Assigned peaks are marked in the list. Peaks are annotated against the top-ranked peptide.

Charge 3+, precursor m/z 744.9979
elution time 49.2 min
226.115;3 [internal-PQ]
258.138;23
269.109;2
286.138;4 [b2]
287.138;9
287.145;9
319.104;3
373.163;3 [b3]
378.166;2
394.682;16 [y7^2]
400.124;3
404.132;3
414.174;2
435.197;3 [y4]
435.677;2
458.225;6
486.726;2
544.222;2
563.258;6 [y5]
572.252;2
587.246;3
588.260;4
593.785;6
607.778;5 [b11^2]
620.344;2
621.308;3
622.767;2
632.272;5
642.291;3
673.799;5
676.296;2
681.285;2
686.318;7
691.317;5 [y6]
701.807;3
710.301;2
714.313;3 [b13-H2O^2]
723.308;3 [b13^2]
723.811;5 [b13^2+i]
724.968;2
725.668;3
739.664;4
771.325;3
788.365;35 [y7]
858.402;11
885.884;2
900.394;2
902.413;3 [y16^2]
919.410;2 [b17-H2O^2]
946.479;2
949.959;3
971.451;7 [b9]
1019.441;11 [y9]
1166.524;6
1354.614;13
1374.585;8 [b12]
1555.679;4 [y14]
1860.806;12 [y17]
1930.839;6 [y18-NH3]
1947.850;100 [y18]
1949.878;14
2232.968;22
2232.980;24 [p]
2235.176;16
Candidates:
#1 (+57.02)-DISGFTHGVGWC(+57.02)APQQGAC(+57.02)K | favoured
Measured neutral mass: 2231.972 Da

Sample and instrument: The peptides come from proteins digested with trypsin.